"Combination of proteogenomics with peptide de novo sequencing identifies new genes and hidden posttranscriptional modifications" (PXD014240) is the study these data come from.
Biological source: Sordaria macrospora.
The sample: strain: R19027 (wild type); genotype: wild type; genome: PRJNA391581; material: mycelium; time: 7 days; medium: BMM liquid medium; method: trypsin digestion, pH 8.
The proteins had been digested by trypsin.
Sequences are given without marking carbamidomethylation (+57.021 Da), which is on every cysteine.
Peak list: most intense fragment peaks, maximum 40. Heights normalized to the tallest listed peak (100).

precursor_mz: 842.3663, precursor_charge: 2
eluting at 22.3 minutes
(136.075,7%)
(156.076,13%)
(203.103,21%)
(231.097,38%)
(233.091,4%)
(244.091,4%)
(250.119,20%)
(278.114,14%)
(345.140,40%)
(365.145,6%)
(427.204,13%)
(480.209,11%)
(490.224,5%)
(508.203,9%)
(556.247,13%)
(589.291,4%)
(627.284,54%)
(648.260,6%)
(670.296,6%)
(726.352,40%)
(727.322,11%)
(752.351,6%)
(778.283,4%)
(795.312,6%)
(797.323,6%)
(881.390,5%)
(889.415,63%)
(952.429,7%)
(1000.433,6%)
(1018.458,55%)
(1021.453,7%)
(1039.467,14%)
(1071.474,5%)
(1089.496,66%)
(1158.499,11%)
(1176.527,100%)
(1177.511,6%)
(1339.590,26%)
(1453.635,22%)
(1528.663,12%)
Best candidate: TENYSAEYVAERDH
Reliability: very high, 99%
Formula: C71H102N20O28 | Calculated monoisotopic mass: 1682.7172 Da | Intensity explained: 89% | Backbone bonds with an ion: 11 of 13 | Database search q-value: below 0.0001 | Protein's organism: Sordaria macrospora | Precursor neutral mass: 1682.718 Da | Stretches of unproven order: T1-E2, R12-D13
Annotation:
(136.075,7%) imm(Y)
(156.076,13%) y1
(203.103,21%) a2
(231.097,38%) b2
(233.091,4%) none
(244.091,4%) internal-EN
(250.119,20%) internal-NY-CO
(278.114,14%) internal-NY
(345.140,40%) b3
(365.145,6%) internal-NYS
(427.204,13%) y3
(480.209,11%) a4
(490.224,5%) none
(508.203,9%) b4
(556.247,13%) y4
(589.291,4%) none
(627.284,54%) y5
(648.260,6%) b6-H2O
(670.296,6%) y11²⁺
(726.352,40%) y6
(727.322,11%) y12²⁺
(752.351,6%) none
(778.283,4%) b7-NH3
(795.312,6%) b7
(797.323,6%) none
(881.390,5%) none
(889.415,63%) y7
(952.429,7%) none
(1000.433,6%) none
(1018.458,55%) y8
(1021.453,7%) none
(1039.467,14%) none
(1071.474,5%) none
(1089.496,66%) y9
(1158.499,11%) none
(1176.527,100%) y10
(1177.511,6%) none
(1339.590,26%) y11
(1453.635,22%) y12
(1528.663,12%) b13